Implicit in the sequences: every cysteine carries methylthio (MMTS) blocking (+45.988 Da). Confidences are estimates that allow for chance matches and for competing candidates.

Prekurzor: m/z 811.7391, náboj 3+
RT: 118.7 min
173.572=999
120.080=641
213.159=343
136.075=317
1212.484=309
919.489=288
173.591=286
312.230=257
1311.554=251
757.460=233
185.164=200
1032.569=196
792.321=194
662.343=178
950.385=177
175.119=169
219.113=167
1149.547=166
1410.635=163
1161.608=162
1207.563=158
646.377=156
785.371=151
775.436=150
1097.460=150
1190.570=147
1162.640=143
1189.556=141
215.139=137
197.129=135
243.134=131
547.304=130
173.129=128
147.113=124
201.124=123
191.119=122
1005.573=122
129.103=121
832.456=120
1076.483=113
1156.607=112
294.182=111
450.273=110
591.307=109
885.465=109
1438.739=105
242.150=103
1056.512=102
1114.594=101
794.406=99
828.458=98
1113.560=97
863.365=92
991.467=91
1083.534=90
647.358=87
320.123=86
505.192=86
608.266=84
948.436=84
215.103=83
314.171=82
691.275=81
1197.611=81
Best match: KEDVGTVVGIDLGTTYSCVGVFK
Confidence: probable, 90%
Also possible: none
PTMs: only the fixed ones | Monoisotopic mass: 2432.1967 Da | Mass error: -0.5 ppm | Intensity explained: 22% | Cleavages seen: 10 of 22 | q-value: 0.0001 | Source protein: Endoplasmic reticulum chaperone BiP (Hspa5, P20029) | Protein positions: 25-47 | Protein's organism: Mus musculus | Neutral mass: 2432.195 Da | Residues the ladder does not order: K1-V8, I10-D11, G13-T15, S17-V19
Peak annotations:
imm(F): 120.080
y1-H2O: 129.103
imm(Y): 136.075
y1: 147.113
y3++: 197.129
y2: 294.182
y4: 450.273
y7: 785.371
b8: 828.458
b9: 885.465
y8: 948.436
b11: 1113.560
y11-H2O: 1189.556
y11: 1207.563

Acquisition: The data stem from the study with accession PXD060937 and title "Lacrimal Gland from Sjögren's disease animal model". Sample source (organism): Mus musculus. The study compares the lacrimal gland proteome of a mouse model of Sjögren's disease and aqueous-deficient dry eye with wild-type control mice. Lacrimal glands from 38-week-old male NOD-derived NOR/LtJ mice and age- and sex-matched BALB/c controls were analysed by label-free quantitative proteomics. Sample details: material: lacrimal gland; strain: NOR/LtJ (NOD-derived); health: Sjögren's disease model (dry eye); time: 38 weeks of age; extract: urea lysate, S-Trap tryptic digest. The protease here was trypsin. Peptides were fragmented with HCD and the spectra were recorded on Orbitrap Fusion ETD.